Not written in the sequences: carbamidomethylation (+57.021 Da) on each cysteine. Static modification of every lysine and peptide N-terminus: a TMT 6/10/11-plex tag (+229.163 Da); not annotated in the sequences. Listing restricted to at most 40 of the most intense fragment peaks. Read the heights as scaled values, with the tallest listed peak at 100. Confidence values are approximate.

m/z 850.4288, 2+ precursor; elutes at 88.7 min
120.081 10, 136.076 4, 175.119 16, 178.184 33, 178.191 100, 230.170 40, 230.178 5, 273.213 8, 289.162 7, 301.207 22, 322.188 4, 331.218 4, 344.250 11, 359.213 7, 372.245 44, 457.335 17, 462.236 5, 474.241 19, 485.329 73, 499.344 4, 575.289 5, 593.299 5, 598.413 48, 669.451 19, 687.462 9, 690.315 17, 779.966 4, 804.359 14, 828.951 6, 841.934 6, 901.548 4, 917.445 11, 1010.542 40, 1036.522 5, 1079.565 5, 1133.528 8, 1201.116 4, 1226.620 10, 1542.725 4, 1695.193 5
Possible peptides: {"EDTN[Deamidated]NLFSVQFR": "very high"}
Monoisotopic mass: 1698.8416 Da
Mass error: +0.8 ppm
Share of listed intensity explained: 32%
Backbone bonds with an ion: 8 of 11
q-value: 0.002
Protein match: Presequence protease, mitochondrial (PITRM1, Q5JRX3)
Residues: 82-93
Identified fragments:
120.081 10 [immonium F], 136.076 4 [?], 175.119 16 [y1], 178.184 33 [?], 178.191 100 [?], 230.170 40 [intact tag], 230.178 5 [?], 273.213 8 [?], 289.162 7 [?], 301.207 22 [?], 322.188 4 [y2], 331.218 4 [a1], 344.250 11 [?], 359.213 7 [b1], 372.245 44 [?], 457.335 17 [?], 462.236 5 [NLFS internal], 474.241 19 [b2], 485.329 73 [?], 499.344 4 [?], 575.289 5 [b3], 593.299 5 [?], 598.413 48 [?], 669.451 19 [?], 687.462 9 [?], 690.315 17 [b4], 779.966 4 [?], 804.359 14 [b5], 828.951 6 [?], 841.934 6 [?], 901.548 4 [?], 917.445 11 [b6], 1010.542 40 [y8], 1036.522 5 [?], 1079.565 5 [?], 1133.528 8 [b8-H2O], 1201.116 4 [?], 1226.620 10 [y10], 1542.725 4 [?], 1695.193 5 [?]

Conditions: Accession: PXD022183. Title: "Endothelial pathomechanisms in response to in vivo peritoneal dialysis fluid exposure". Derived from Homo sapiens. The protease here was trypsin. Tandem mass spectra were obtained on Q Exactive by means of HCD fragmentation.